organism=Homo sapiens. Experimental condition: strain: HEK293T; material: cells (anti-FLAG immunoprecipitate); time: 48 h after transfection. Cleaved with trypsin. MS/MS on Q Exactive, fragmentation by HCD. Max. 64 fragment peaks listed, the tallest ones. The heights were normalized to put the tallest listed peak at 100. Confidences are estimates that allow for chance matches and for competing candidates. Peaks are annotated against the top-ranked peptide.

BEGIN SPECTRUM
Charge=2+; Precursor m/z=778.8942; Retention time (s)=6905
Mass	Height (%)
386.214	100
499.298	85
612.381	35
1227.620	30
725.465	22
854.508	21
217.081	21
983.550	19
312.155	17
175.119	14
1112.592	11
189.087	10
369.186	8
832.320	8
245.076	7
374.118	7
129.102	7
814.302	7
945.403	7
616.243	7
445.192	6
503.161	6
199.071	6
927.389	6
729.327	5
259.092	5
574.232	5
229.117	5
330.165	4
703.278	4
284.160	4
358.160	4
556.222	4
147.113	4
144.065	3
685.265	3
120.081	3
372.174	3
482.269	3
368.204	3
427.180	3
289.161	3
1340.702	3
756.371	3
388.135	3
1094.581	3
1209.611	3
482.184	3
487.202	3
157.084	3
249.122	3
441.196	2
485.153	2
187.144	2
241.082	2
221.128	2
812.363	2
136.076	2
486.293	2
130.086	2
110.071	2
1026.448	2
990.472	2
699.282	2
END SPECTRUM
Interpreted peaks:
175.119 → y1
189.087 → a2
199.071 → b2-H2O
217.081 → b2
229.117 → internal ID
241.082 → internal EE-H2O
245.076 → internal DE
259.092 → internal EE
289.161 → y2
312.155 → b3-H2O
330.165 → b3
358.160 → internal IDE
368.204 → y3-H2O
369.186 → y3-NH3
372.174 → internal EEL
374.118 → internal DEE
386.214 → y3
388.135 → internal EEE
427.180 → b4-H2O
445.192 → b4
482.269 → y4-NH3
487.202 → internal IDEE
499.298 → y4
503.161 → internal DEEE
556.222 → b5-H2O
574.232 → b5
612.381 → y5
685.265 → b6-H2O
703.278 → b6
725.465 → y6
814.302 → b7-H2O
832.320 → b7
854.508 → y7
927.389 → b8-H2O
945.403 → b8
983.550 → y8
1094.581 → y9-H2O
1112.592 → y9
1209.611 → y10-H2O
1227.620 → y10
1340.702 → y11
Potential peptides:
* DTIDEEELILPNR	99%
Modified residues: none
Formula: C66H109N17O26
Theoretical neutral mass: 1555.7730 Da
Precursor error: +0.6 ppm
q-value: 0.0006
Species: Homo sapiens
Residues whose order the peaks leave open: D1-T2